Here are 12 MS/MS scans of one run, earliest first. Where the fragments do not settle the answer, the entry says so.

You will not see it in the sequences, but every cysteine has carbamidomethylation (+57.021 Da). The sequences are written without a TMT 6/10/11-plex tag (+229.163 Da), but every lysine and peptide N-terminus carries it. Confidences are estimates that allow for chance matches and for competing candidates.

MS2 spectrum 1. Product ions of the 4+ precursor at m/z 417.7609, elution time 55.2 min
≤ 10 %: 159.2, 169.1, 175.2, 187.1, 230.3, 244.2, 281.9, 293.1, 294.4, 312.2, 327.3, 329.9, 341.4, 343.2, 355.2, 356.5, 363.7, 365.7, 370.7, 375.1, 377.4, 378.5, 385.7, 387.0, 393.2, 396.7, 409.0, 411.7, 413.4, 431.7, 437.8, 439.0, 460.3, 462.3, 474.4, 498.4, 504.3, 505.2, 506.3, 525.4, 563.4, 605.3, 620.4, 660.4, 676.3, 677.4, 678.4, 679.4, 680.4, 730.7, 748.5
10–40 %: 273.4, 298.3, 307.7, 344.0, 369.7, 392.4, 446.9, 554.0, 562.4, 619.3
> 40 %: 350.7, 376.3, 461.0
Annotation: y(1) 376.3, y(2) 562.4, y(2)^2+ 281.9, y(3) 619.3, y(4) 748.5, b(2)^2+ 344.0, b(3)^2+ 392.4, b(4)^2+ 461.0, b(4)^3+ 307.7, b(5)^2+ 525.4, b(5)^3+ 350.7, b(6)^2+ 554.0, b(6)^3+ 369.7, b(7)^3+ 431.7, immonium W 159.2, y(1) 13C 377.4, y(2) 13C 563.4, y(3) 13C 620.4
Top hit: KVPHEGWK [0.99]

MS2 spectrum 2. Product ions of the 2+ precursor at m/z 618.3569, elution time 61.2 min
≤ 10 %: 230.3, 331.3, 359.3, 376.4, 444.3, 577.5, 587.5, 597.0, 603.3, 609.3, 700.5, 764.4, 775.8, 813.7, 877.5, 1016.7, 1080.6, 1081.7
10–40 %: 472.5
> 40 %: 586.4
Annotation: y(1) 376.4, y(5) 764.4, y(6) 877.5, b(2) 472.5, a(1) 331.3, a(2) 444.3
Top hit: ELPGSM[Oxidation]K [0.70]; else ELDAMAK [0.30]
The evidence is split between these peptides.

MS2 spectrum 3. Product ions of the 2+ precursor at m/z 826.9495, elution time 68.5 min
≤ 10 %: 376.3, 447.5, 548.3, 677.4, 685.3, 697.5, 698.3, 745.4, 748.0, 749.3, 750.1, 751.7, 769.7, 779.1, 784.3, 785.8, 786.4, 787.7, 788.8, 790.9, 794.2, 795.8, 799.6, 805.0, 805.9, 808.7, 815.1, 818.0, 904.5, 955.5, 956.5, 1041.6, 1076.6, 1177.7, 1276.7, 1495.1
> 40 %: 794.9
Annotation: y(1) 376.3, y(4) 677.4, y(6) 904.5, y(9) 1177.7, b(5) 749.3, parent-H2O^2+ 818.0, b(5) 13C 750.1
Top hit: M[Oxidation]VTGDNIETAK [0.90]

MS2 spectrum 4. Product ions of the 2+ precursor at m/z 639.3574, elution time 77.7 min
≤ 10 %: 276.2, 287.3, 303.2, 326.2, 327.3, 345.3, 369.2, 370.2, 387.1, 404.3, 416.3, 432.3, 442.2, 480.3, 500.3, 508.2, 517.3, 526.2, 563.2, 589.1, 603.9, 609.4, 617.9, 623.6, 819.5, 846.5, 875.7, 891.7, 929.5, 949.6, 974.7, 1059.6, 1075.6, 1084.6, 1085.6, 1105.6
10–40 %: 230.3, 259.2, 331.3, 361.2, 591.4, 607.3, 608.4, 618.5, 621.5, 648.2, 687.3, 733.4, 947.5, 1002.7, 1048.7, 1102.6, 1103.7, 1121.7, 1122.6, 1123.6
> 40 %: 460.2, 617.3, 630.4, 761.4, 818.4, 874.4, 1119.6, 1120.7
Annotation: y(2) 276.2, y(3) 404.3, y(4) 517.3, y(6) 687.3, y(7) 818.4, y(8) 947.5, b(1) 331.3, b(2) 460.2, b(3) 591.4, b(4) 648.2, b(5) 761.4, b(6) 874.4, b(7) 1002.7, b(8) 1103.7, y(3)-NH3 387.1, y(4)-NH3 500.3, y(8)-H2O 929.5, b(2)-H2O 442.2, a(1) 303.2, a(2) 432.3, a(3) 563.2, a(5) 733.4, a(6) 846.5, a(8) 1075.6, y(2)-NH3 or y(4)^2+ 259.2, y(7) 13C 819.5
Top hit: TEMGLIQTR [0.99]

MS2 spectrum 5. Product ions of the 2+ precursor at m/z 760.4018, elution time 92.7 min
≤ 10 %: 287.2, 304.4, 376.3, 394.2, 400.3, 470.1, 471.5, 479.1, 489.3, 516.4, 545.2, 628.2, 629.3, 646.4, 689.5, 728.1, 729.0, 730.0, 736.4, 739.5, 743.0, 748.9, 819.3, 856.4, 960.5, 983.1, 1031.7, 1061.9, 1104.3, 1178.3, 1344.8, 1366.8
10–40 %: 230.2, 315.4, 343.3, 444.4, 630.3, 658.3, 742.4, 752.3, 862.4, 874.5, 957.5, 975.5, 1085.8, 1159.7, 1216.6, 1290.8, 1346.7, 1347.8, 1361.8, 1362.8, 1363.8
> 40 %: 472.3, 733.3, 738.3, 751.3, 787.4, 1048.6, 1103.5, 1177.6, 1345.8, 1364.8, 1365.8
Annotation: y(4) 545.2, y(5) 646.4, y(6) 733.3, y(7) 862.4, y(8) 1048.6, y(9) 1177.6, b(1) 343.3, b(2) 472.3, b(3) 658.3, b(4) 787.4, b(5) 874.5, b(6) 975.5, b(7) 1103.5, b(8) 1216.6, b(9) 1345.8, y(2)-NH3 287.2, y(3)-NH3 400.3, y(5)-H2O 628.2, y(5)-NH3 629.3, b(5)-H2O 856.4, b(6)-H2O 957.5, a(2) 444.4, a(3) 630.3, parent-H2O^2+ 751.3, b(9) 13C 1346.7
Top hit: LEWESTQIER [0.99]

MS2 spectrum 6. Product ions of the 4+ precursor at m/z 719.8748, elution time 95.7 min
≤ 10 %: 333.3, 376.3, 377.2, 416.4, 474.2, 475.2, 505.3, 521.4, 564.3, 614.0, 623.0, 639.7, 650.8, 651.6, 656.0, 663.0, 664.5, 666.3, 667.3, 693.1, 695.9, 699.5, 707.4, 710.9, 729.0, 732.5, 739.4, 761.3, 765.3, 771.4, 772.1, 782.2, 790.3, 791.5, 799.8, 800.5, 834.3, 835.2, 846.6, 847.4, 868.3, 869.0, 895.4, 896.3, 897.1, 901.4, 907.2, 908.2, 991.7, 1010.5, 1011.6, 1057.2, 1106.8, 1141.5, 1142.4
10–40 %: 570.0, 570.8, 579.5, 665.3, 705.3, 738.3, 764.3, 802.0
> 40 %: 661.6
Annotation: y(1) 376.3, y(2) 505.3, y(3) 665.3, y(4) 764.3, y(5) 895.4, y(6) 1010.5, y(7) 1141.5, y(16)^3+ 802.0, b(2) 474.2, b(5)^2+ 521.4, b(6)^2+ 570.8, b(8)^2+ 707.4, b(11)^3+ 579.5, b(12)^3+ 623.0, b(13)^2+ 991.7, b(13)^3+ 661.6, b(14)^2+ 1057.2, b(14)^3+ 705.3, b(15)^2+ 1106.8, b(15)^3+ 738.3, y(1) 13C 377.2, b(2) 13C 475.2, y(3) 13C 666.3, y(4) 13C 765.3, y(5) 13C 896.3, y(6) 13C 1011.6, y(7) 13C 1142.4
Top hit: EDKPIVCLQGHMDMVCEK [0.99]

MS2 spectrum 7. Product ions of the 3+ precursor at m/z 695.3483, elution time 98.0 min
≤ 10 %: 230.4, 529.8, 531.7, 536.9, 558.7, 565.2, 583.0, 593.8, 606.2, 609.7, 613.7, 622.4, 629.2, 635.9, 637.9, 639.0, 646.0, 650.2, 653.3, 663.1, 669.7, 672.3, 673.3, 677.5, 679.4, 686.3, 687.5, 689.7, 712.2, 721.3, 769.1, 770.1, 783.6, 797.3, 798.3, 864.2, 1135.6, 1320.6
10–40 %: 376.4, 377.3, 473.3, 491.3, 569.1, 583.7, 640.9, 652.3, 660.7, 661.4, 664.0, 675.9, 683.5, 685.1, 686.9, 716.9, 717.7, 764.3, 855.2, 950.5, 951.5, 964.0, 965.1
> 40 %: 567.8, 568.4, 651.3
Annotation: y(2) 491.3, y(3) 651.3, y(4) 764.3, y(5) 950.5, y(9)^2+ 686.9, b(3) 712.2, b(7)^2+ 567.8, b(8) 1320.6, b(8)^2+ 660.7, b(9)^2+ 717.7, b(10)^2+ 797.3, b(11)^2+ 855.2, y(2)-H2O 473.3, y(1) or b(4)-H2O^2+ 376.4, y(3) 13C 652.3
Top hit: RYYGYSDWLCDK [0.99]

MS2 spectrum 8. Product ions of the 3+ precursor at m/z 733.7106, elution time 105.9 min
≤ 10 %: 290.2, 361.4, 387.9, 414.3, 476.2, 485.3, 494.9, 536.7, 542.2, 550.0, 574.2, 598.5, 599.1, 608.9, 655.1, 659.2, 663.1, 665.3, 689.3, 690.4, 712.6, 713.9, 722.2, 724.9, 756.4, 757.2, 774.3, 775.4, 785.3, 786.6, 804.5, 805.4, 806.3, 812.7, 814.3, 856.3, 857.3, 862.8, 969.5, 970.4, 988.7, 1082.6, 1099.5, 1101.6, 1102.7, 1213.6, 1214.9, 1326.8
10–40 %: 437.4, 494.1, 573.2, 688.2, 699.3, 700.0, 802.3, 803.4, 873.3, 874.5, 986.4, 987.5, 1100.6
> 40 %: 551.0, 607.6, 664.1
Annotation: y(5) 573.2, y(6) 688.2, y(7) 802.3, y(8) 873.3, y(9) 986.4, y(10) 1099.5, b(5) 774.3, b(7) 987.5, b(8) 1100.6, b(9) 1213.6, b(9)^2+ 607.6, b(11)^2+ 699.3, b(13)^2+ 814.3, y(7)-NH3 785.3, y(8)-NH3 856.3, y(8)^2+ or b(6)^2+ 437.4, y(9)^2+ or b(7)^2+ 494.1, b(10)^2+ or y(12)^2+ 664.1, y(5) 13C 574.2, y(6) 13C 689.3, b(5) 13C 775.4, y(7) 13C 803.4, y(8)-NH3 13C 857.3, y(8) 13C 874.5, b(8) 13C 1101.6
Top hit: ATEQDVNLIIANDPDADR [0.99]

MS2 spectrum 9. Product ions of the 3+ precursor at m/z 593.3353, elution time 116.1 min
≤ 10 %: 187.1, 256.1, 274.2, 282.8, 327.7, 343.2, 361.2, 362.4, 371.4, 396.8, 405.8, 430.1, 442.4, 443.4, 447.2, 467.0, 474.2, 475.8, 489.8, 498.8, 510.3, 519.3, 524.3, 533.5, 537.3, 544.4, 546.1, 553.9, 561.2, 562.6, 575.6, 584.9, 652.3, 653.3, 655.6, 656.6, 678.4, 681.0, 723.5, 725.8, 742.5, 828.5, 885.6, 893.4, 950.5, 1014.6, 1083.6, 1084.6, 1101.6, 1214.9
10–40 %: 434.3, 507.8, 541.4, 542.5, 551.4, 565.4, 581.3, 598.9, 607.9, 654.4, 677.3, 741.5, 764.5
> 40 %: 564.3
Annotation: y(4) 564.3, y(4)^2+ 282.8, y(5) 677.3, y(6) 764.5, y(7) 893.4, y(8) 950.5, y(8)^2+ 475.8, y(9)^2+ 519.3, b(1) 343.2, b(2) 442.4, b(3) 541.4, b(4) 654.4, b(5) 741.5, b(6) 828.5, b(7) 885.6, b(7)^2+ 443.4, b(8) 1014.6, b(8)^2+ 507.8, b(9) 1101.6, b(9)^2+ 551.4, b(10)^2+ 607.9, b(11)^2+ 656.6, b(5)-H2O 723.5, b(7)-H2O^2+ 434.3, b(8)-H2O^2+ 498.8, b(9)-H2O 1083.6, b(9)-H2O^2+ 542.5, b(10)-H2O^2+ 598.9, y(4) 13C 565.4, b(4) 13C 655.6, y(5) 13C 678.4, b(5) 13C 742.5, b(9)-H2O 13C 1084.6
Top hit: LVVLSSGESLPYER [0.99]

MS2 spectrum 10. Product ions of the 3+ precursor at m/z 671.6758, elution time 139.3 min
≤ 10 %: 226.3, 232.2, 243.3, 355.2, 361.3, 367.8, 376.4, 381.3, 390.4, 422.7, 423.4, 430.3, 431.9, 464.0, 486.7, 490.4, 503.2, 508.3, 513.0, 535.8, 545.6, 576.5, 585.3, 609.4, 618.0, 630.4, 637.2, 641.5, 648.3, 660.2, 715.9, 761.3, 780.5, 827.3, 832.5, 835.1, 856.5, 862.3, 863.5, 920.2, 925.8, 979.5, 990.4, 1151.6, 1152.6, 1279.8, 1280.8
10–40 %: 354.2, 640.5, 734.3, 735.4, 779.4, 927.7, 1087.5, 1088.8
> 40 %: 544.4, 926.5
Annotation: y(2) 232.2, y(3) 361.3, y(6) 734.3, y(6)^2+ 367.8, y(7) 862.3, y(8) 990.4, y(9) 1087.5, y(9)^2+ 544.4, y(10)^2+ 618.0, b(4) 648.3, b(5) 779.4, b(6) 926.5, b(8) 1151.6, b(8)^2+ 576.5, b(9) 1279.8, b(9)^2+ 640.5, b(4)-H2O 630.4, y(6) 13C 735.4, b(5) 13C 780.5, b(8) 13C 1152.6, b(9) 13C 1280.8
Top hit: LFASMFPQQPEFEGR [0.99]

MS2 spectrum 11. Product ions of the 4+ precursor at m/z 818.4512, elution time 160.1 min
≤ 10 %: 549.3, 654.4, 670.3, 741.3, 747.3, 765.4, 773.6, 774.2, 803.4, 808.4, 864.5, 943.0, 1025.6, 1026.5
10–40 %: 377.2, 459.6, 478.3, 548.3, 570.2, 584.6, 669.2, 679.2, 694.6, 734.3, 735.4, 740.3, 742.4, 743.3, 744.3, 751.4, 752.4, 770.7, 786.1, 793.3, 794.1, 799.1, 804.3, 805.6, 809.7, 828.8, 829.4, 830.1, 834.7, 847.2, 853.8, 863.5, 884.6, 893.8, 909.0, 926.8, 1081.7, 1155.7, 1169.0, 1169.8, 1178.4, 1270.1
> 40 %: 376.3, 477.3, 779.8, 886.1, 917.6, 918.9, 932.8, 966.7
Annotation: y(1) 376.3, y(2) 477.3, y(3) 548.3, y(4) 734.3, y(5) 863.5, y(10)^2+ 694.6, y(11)^2+ 751.4, b(7) 917.6, b(15)^2+ 829.4, b(17)^2+ 943.0, y(1) 13C 377.2, y(2) 13C 478.3, y(3) 13C 549.3
Top hit: VLAAYGLPGGQTEVALNPEQAVEWATK [0.90]

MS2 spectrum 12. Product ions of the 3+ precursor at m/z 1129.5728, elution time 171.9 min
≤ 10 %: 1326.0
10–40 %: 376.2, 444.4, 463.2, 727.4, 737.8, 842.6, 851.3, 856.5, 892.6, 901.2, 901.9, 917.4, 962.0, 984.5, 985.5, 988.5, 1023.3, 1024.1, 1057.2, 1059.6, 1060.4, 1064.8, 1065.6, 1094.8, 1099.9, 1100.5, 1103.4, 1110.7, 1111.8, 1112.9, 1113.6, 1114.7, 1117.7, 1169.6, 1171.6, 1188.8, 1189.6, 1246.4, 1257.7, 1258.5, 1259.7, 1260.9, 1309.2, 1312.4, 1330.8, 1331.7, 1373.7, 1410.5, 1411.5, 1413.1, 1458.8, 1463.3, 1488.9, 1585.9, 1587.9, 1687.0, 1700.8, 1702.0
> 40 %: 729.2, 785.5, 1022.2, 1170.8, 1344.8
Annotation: y(1) 376.2, y(2) 463.2, y(4) 727.4, y(5) 856.5, y(6) 984.5, y(7) 1113.6, y(8) 1170.8, y(9) 1257.7, y(10) 1344.8, y(12) 1585.9, y(13) 1687.0, y(17)^2+ 1064.8, b(2) 444.4, b(6) 917.4, b(7) 988.5, b(8) 1059.6, b(9) 1188.8, b(10) 1259.7, b(11) 1373.7, b(13) 1587.9, b(14) 1700.8, b(14)^2+ 851.3, b(15)^2+ 901.9, b(17)^2+ 1022.2, b(18)^2+ 1065.6, b(23)^2+ 1330.8, b(13)-H2O^2+ 785.5, y(6) 13C 985.5, y(7) 13C 1114.7, y(8) 13C 1171.6, b(9) 13C 1189.6, y(9) 13C 1258.5, b(10) 13C 1260.9
Top hit: DVTGEWAAEANTLLTQLSSGEQEYTSK [0.99]

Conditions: The sample is from Paratrimastix pyriformis. Experimental condition: material: cells; tmt channels: differential centrifugation subcellular fractions (LOPIT). Digestion protease: trypsin. Instrument: Orbitrap Fusion; fragmentation: CID. Fragment m/z values are accurate only to about 0.5.